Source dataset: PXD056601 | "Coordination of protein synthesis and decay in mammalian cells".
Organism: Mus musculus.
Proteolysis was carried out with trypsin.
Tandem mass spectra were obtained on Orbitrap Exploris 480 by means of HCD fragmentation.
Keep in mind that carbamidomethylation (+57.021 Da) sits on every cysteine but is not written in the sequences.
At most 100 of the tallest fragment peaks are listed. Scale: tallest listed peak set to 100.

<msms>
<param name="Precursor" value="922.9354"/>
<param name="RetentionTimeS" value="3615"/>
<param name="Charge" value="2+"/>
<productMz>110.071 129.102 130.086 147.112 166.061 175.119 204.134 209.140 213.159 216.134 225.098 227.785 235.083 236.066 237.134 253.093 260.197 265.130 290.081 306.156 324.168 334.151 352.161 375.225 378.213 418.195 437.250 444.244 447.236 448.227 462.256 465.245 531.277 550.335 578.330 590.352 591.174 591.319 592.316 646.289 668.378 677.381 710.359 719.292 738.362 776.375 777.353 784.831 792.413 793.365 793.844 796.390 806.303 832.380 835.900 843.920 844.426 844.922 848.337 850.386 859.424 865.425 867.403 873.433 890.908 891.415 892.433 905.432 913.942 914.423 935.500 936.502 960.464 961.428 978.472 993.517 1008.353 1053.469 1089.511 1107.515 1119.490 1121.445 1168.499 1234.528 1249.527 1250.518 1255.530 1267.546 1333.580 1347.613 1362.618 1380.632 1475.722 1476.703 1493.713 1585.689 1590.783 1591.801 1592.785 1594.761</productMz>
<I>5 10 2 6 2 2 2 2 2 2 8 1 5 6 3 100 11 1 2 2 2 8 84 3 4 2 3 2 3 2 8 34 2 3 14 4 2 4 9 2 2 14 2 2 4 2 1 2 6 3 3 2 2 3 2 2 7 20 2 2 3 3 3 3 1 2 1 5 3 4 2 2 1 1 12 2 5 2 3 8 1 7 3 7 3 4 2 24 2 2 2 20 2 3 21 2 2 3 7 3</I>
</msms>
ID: DHVLLCEGEDSKSDLK
How sure: 0.99
Alternative assignments: nothing close
Modifications: only the fixed ones
Calculated mass: 1843.8622 Da
Precursor error: -3.2 ppm
Intensity explained: 77%
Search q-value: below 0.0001
Peaks accounted for:
253.09,b2
352.16,b3
465.25,b4
1267.55,y11
1493.71,y13
1380.63,y12
677.38,y6
578.33,b5
978.47,y9
260.20,y2
129.10,y1-H2O
334.15,b3-H2O
225.10,a2
1107.52,y10
462.26,y4
1592.79,y14
147.11,y1
792.41,y7
235.08,b2-H2O
110.07,Imm-H
914.42,precursor-NH3 2+
738.36,b6
590.35,y5
1250.52,y11-NH3
447.24,b4-H2O
1249.53,y11-H2O
867.40,b7
437.25,a4
913.94,precursor-H2O 2+
550.34,a5
865.43,y15 2+
375.23,y3
1476.70,y13-NH3
1089.51,y10-H2O
1168.50,b10
237.13,internal HV
130.09,y1-NH3
1475.72,y13-H2O
209.14,internal HV-CO
1585.69,b14
1362.62,y12-H2O
324.17,a3
213.16,internal VL
418.20,internal DSKS
444.24,y4-H2O
784.83,b14-NH3 2+
290.08,internal CE
216.13,internal SK
1255.53,b11
1053.47,b9
960.46,y9-H2O